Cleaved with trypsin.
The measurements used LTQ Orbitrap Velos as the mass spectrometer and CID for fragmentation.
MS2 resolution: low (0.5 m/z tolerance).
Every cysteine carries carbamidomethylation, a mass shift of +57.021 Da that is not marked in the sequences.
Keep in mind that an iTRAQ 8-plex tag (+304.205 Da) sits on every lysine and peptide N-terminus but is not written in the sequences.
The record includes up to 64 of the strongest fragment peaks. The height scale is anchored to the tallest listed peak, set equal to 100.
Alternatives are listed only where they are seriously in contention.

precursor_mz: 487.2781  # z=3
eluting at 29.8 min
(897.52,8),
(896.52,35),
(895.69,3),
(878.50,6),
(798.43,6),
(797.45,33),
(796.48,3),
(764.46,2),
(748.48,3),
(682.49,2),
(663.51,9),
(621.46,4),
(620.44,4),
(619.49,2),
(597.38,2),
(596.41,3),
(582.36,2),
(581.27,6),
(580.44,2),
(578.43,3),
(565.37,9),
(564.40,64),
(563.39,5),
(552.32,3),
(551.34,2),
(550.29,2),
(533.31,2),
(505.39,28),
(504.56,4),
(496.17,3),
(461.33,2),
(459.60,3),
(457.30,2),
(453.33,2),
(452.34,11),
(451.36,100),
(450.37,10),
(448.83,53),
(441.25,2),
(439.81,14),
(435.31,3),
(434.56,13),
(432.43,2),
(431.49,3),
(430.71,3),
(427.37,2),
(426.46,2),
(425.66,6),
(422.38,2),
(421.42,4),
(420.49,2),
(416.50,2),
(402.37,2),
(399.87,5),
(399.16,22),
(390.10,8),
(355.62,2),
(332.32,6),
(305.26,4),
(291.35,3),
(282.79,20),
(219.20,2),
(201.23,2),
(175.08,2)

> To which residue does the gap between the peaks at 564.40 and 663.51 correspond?
With a residue mass of 99.07, valine (V) matches the gap of 99.11.

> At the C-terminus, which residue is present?
Lysine (K)

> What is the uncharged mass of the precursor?
With 1.00728 as the proton mass, (m/z − 1.00728) × 3 = 1458.812 Da.

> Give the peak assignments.
451.36 -> y1 +K; 564.40 -> y2 +L; 282.79 -> y2 2+; 663.51 -> y3 +V; 332.32 -> y3 2+; 581.27 -> b2 +EM[+15.9949]; 682.49 -> b3 +T; 797.45 -> b4 +D; 399.16 -> b4 2+; 896.52 -> b5 +V; 448.83 -> b5 2+; 563.39 -> b2-H2O; 878.50 -> b5-H2O; 439.81 -> b5-H2O 2+; 390.10 -> y4 2+ or b4-H2O 2+; 452.34 -> y1 iso1; 565.37 -> y2 iso1; 582.36 -> b2 iso1; 798.43 -> b4 iso1; 897.52 -> b5 iso1

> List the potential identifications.
EM[+15.9949]TDVLK (99%)

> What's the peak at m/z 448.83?
The peak at m/z 448.83 is the ion b5 2+, which here means the first 5 residues (EMTDV), charge 2+.